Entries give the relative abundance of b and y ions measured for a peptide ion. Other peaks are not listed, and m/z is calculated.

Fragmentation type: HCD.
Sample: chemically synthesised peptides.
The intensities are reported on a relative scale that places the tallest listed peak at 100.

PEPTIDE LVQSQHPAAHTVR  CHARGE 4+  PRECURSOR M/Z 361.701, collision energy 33
175.119:25 (y1)
213.160:11 (b2)
256.651:18 (y4²⁺)
274.187:11 (y2)
292.169:8 (y5²⁺)
296.831:5 (y8³⁺)
327.688:10 (y6²⁺)
368.528:3 (y10³⁺)
375.235:47 (y3)
376.214:61 (y7²⁺)
444.744:16 (y8²⁺)
512.294:24 (y4)
552.289:16 (y10²⁺)
583.331:37 (y5)
616.318:4 (y11²⁺)
654.368:35 (y6)
751.421:100 (y7)
888.480:8 (y8)
1016.538:2 (y9)

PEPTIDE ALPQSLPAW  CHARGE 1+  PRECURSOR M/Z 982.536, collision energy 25
185.128:1 (b2)
205.097:2 (y1)
276.134:2 (y2)
282.181:1 (b3)
373.187:58 (y3)
410.240:7 (b4)
486.271:12 (y4)
497.272:31 (b5)
573.303:3 (y5)
610.356:100 (b6)
701.362:1 (y6)
707.409:3 (b7)
778.446:8 (b8)
798.414:84 (y7)
911.499:1 (y8)

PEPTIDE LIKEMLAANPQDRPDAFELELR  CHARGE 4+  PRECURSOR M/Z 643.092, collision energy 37
175.119:20 (y1)
227.175:7 (b2)
265.668:1 (y4²⁺)
288.203:47 (y2)
308.180:1 (b5²⁺)
355.270:2 (b3)
364.722:1 (b6²⁺)
400.241:2 (b7²⁺)
403.724:1 (y6²⁺)
417.246:10 (y3)
484.313:7 (b4)
529.271:20 (y13³⁺)
530.330:22 (y4)
615.353:10 (b5)
623.333:20 (y10²⁺)
652.338:1 (y17³⁺)
659.372:14 (y5)
680.846:16 (y11²⁺)
728.438:9 (b6)
744.876:23 (y12²⁺)
793.402:100 (y13²⁺)
799.475:10 (b7)
806.441:4 (y6)
850.424:14 (y14²⁺)
870.512:6 (b8)
877.478:16 (y7)
885.942:7 (y15²⁺)
921.461:5 (y16²⁺)
978.003:1 (y17²⁺)
984.555:1 (b9)
992.505:1 (y8)
1043.523:1 (y18²⁺)
1089.557:9 (y9)
1108.044:1 (y19²⁺)
1228.634:1 (y21²⁺)

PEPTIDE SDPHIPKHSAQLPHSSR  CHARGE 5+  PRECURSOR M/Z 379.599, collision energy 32
175.119:65 (y1)
203.066:17 (b2)
243.625:8 (y4²⁺)
262.151:4 (y2)
292.151:32 (y5²⁺)
348.693:4 (y6²⁺)
349.183:45 (y3)
373.860:27 (y10³⁺)
416.558:3 (y11³⁺)
437.178:4 (b4)
448.241:4 (y8²⁺)
448.909:12 (y12³⁺)
486.242:35 (y4)
491.757:10 (y9²⁺)
560.286:30 (y10²⁺)
583.295:100 (y5)
624.334:3 (y11²⁺)
672.860:11 (y12²⁺)
696.379:18 (y6)
824.437:8 (y7)
895.474:13 (y8)
982.506:14 (y9)

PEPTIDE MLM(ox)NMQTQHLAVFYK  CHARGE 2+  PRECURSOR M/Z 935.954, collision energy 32
147.113:52 (y1)
245.132:55 (b2)
310.176:55 (y2)
457.245:100 (y3)
556.313:42 (y4)
813.892:41 (y13²⁺)
877.493:38 (y7)
1106.599:65 (y9)
1479.741:53 (y12)

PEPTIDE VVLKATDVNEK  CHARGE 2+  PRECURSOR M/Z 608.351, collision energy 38
147.113:27 (y1)
199.144:90 (b2)
276.155:21 (y2)
312.228:6 (b3)
390.198:47 (y3)
440.323:2 (b4)
452.740:25 (y8²⁺)
489.267:44 (y4)
509.282:4 (y9²⁺)
511.360:9 (b5)
558.817:2 (y10²⁺)
604.294:18 (y5)
612.408:2 (b6)
705.341:39 (y6)
727.435:11 (b7)
776.378:100 (y7)
826.503:3 (b8)
904.473:42 (y8)
1017.557:32 (y9)

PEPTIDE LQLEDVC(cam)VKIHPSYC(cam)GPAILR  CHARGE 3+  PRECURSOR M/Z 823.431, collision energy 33
175.119:11 (y1)
242.150:100 (b2)
288.203:3 (y2)
355.234:12 (b3)
393.718:1 (y7²⁺)
401.287:2 (y3)
475.250:1 (y8²⁺)
484.277:2 (b4)
567.292:17 (y10²⁺)
569.377:5 (y5)
599.304:2 (b5)
626.398:12 (y6)
635.822:7 (y11²⁺)
692.364:1 (y12²⁺)
698.372:3 (b6)
756.411:11 (y13²⁺)
786.429:12 (y7)
805.945:6 (y14²⁺)
858.403:1 (b7)
885.961:15 (y15²⁺)
935.495:13 (y16²⁺)
949.492:10 (y8)
993.008:16 (y17²⁺)
1036.524:13 (y9)
1057.530:21 (y18²⁺)
1085.566:1 (b9)
1114.072:35 (y19²⁺)
1133.577:92 (y10)
1178.101:1 (y20²⁺)
1198.650:2 (b10)
1270.636:44 (y11)
1335.709:2 (b11)
1383.720:15 (y12)
1511.815:7 (y13)
1610.884:2 (y14)

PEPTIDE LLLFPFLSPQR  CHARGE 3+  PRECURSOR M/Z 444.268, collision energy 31
175.119:46 (y1)
227.175:100 (b2)
422.737:47 (y7²⁺)
487.262:43 (y4)
600.346:57 (y5)
747.415:42 (y6)
844.468:94 (y7)